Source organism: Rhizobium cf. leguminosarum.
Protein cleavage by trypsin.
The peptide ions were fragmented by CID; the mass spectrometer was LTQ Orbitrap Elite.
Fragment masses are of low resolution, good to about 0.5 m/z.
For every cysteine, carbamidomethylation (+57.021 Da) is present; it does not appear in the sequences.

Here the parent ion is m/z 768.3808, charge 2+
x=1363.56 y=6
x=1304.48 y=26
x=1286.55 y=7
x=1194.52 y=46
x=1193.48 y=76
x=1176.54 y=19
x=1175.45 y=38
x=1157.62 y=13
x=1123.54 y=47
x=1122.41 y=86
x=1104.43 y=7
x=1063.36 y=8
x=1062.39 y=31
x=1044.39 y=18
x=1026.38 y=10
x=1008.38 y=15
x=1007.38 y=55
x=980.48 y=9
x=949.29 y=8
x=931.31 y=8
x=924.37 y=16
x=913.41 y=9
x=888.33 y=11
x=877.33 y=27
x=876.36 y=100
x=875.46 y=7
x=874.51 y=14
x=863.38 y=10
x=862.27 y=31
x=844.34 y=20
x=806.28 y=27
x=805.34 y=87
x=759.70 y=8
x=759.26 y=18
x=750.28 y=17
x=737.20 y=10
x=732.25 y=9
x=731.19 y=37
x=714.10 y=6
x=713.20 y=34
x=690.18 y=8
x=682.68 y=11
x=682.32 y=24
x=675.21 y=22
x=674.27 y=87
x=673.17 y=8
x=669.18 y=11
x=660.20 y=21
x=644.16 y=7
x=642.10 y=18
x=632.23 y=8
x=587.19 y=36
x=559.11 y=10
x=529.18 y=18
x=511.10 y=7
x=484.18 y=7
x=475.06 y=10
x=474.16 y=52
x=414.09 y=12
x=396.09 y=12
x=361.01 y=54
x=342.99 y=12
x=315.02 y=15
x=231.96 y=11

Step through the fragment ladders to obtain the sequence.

The precursor is at m/z 768.3808, its charge is 2+, and its neutral mass is 1534.747 Da.

y fragments, read from the C-terminus, starting with one water and one proton (19.018):
y2 231.96: +212.94 = possibly G + R, or N + V
y3 361.01: +129.05 = E
y4 474.16: +113.15 = L/I
y5 587.19: +113.03 = L/I
y6 674.27: +87.08 = S
y7 805.34: +131.07 = M
y8 876.36: +71.02 = A
y9 1007.38: +131.02 = M
y10 1122.41: +115.03 = D
y11 1193.48: +71.07 = A
y13 1363.56: +170.08 = possibly A + V, or G + L/I
From: last y ion; to: whole peptide (MH+); difference: 172.19 = possibly A + T, or D + G

From a start of one proton (1.007), the b ions read from the N-terminal end:
b(n) 414.09: +413.08 = an unassigned stretch
b(n) 529.18: +115.09 = D
b(n) 660.20: +131.02 = M
b(n) 731.19: +70.99 = A
b(n) 862.27: +131.08 = M
b(n) 949.29: +87.02 = S
b(n) 1062.39: +113.10 = L/I
b(n) 1175.45: +113.06 = L/I
b(n) 1304.48: +129.03 = E
Gap between the last b ion and the whole peptide (MH+, less water): 213.26 = possibly G + R, or N + V

So far the sequence reads {172.19}{170.08}ADMAMSLLE{212.94}, with masses in place of the unread parts. L is written for L/I.

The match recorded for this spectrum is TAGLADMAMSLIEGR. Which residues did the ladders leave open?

172.19 Da is TA, whose residues add up to 172.085.
170.08 Da is GL, whose residues add up to 170.106.
212.94 Da is GR, whose residues add up to 213.123.
Peptide mass: 1534.748 Da (calculated).

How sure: high
Assignments:
y(2) 231.96
a(4) 315.02
b(4) or y(3)-H2O 342.99
y(3) 361.01
b(5)-H2O 396.09
b(5) 414.09
y(4) 474.16
y(4) 13C 475.06
b(6)-H2O 511.10
b(6) 529.18
y(5) 587.19
a(7) 632.23
b(7)-H2O 642.10
b(7) 660.20
y(13)-H2O^2 673.17
y(6) 674.27
y(6) 13C 675.21
y(13)^2 682.32
b(8)-H2O 713.20
b(8)-H2O 13C 714.10
b(8) 731.19
b(8) 13C 732.25
precursor-H2O^2 759.26
y(7) 805.34
y(7) 13C 806.28
b(9)-H2O 844.34
b(9) 862.27
b(9) 13C 863.38
y(8) 876.36
y(8) 13C 877.33
b(10)-H2O 931.31
b(10) 949.29
y(9) 1007.38
y(9) 13C 1008.38
b(11)-H2O 1044.39
b(11) 1062.39
b(11) 13C 1063.36
y(10)-H2O 1104.43
y(10) 1122.41
y(10) 13C 1123.54
b(12) 1175.45
b(12) 13C 1176.54
y(11) 1193.48
y(11) 13C 1194.52
b(13)-H2O 1286.55
b(13) 1304.48
y(13) 1363.56